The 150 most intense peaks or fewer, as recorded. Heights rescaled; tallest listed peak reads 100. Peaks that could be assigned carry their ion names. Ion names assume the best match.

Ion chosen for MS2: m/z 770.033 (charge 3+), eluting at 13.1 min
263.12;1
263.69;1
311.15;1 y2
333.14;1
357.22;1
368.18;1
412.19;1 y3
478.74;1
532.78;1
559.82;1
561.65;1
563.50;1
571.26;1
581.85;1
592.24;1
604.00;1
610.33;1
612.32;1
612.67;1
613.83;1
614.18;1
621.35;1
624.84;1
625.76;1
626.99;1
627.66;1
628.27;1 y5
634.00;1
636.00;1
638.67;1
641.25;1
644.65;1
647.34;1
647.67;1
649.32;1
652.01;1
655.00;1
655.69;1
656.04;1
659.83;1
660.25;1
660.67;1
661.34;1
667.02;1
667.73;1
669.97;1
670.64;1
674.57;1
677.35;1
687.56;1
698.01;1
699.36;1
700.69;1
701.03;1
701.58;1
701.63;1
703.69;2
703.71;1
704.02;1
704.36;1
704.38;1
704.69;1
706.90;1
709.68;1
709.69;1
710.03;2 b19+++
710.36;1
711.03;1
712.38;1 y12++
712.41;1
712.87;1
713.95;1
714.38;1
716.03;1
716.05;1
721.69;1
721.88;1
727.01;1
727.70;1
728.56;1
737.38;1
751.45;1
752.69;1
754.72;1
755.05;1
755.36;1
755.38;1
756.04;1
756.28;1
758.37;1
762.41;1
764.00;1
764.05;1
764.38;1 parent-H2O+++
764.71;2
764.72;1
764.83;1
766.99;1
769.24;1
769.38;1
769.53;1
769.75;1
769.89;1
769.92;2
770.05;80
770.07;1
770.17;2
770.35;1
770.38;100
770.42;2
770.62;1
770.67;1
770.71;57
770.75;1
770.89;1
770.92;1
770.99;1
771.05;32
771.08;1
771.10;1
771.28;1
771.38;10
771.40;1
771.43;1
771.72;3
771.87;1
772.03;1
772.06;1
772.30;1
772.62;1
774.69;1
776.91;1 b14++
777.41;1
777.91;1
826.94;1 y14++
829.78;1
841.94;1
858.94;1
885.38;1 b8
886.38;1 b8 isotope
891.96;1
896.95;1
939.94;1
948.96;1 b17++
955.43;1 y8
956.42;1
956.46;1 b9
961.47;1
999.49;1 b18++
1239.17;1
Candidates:
- EAANRNNDALRQAKQESTEY: very strong, 99%
Calculated monoisotopic mass: 2307.0840 Da | Explained intensity: 3% | Bond coverage: 9 of 19 | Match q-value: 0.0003 | Protein: Vimentin (VIM, P08670) | Position in protein: 300-319 | Species: Homo sapiens | Precursor neutral mass: 2307.077 Da | Specificity: one end was not made by the enzyme

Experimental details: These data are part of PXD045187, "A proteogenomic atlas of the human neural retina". Taxon: Homo sapiens. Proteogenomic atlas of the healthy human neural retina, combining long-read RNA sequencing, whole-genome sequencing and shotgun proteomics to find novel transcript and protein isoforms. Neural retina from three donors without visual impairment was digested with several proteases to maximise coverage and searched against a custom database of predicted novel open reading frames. Retina homogenised, reduced/alkylated, in-solution digestion with trypsin, chymotrypsin or LysC+AspN; Evosep One C18 (30 samples/day), timsTOF Pro 2, positive mode dda-PASEF. Recorded for this sample: material: neural retina; clinical group: healthy (no visual impairment). Protein digestion was performed with chymotrypsin. Recorded on timsTOF Pro 2. The fragment scans are low resolution (about ±0.5 m/z).